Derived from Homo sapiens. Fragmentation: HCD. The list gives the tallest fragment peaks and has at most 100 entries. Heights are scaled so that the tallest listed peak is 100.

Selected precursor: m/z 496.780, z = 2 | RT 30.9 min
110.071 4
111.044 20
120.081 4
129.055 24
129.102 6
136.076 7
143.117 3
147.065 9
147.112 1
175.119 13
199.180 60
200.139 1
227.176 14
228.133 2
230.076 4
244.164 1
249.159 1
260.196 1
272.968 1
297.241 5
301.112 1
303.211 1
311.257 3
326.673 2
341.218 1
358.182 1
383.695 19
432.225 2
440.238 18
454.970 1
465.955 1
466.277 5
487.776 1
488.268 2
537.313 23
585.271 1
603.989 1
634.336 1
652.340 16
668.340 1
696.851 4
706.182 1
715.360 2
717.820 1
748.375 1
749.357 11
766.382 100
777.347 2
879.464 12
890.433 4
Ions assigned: 766.38 is y(6), 199.18 is a(2), 537.31 is y(4), 383.70 is y(6) 2+, 440.24 is y(7) 2+, 652.34 is y(5), 227.18 is b(2), 175.12 is y(1), 879.46 is y(7), 749.36 is y(6)-NH3, 136.08 is imm(Y), 466.28 is y(3), 230.08 is internal ND, 488.27 is p-NH3 2+, 326.67 is y(5) 2+, 228.13 is internal IN, 303.21 is y(2), 748.38 is y(6)-H2O, 634.34 is y(5)-H2O, 301.11 is internal NDA, 341.22 is b(3), 200.14 is internal IN-CO, 487.78 is p-H2O 2+
Proposed peptide: LINDAYKR
Probability: 0.99
Modified residues: none
Share of listed intensity explained: 74%
Backbone bonds with an ion: 7 of 7
Source protein: Mitochondrial inner membrane m-AAA protease component AFG3L2 (AFG3L2, Q9Y4W6)
Location: 704-711
Precursor neutral mass: 991.545 Da
Residues whose order the peaks leave open: none